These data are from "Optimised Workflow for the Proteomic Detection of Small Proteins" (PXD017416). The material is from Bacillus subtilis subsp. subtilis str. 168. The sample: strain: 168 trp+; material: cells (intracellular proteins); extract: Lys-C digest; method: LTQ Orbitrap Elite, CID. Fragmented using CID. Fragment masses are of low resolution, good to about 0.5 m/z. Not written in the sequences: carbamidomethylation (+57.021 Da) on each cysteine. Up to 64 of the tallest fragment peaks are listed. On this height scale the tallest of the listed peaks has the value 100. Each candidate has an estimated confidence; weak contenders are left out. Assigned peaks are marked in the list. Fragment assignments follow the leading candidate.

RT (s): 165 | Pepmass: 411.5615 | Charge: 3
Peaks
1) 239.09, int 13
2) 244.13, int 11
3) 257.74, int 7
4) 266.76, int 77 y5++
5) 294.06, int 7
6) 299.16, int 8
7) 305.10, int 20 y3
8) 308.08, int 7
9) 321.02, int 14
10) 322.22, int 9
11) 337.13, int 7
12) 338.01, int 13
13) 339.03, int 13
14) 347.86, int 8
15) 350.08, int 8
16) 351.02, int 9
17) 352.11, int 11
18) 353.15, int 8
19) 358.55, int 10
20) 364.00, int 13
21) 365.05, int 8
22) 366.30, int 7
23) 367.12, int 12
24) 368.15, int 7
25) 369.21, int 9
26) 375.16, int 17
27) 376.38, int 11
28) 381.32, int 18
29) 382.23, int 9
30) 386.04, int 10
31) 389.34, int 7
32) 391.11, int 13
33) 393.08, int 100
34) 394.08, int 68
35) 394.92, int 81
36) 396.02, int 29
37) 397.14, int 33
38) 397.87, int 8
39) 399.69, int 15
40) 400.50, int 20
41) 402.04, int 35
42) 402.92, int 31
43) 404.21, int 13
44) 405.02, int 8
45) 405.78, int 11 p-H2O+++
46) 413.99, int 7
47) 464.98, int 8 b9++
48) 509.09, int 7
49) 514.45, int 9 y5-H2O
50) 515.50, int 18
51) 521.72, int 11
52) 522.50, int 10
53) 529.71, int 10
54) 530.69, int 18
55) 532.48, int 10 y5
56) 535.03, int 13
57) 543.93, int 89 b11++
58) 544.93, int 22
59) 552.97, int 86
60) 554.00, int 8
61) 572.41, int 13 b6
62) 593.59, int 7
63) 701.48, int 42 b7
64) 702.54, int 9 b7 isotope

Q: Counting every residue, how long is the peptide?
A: Number of residues: 12.

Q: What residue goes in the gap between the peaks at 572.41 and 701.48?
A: Observed difference: 129.07. Matching residue: glutamate (E). Residue mass: 129.04.

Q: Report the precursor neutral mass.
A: The m/z less the proton mass (1.00728), all multiplied by 3, is 1231.663 Da.

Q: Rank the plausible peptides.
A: TARSVGEARASK [0.90]

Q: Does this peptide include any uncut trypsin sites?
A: The count is 2, after R3 and R9.

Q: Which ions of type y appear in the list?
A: y3 and y5.

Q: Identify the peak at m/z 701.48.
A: At m/z 701.48 the ion is b7, which denotes the first 7 residues (TARSVGE), charge 1+.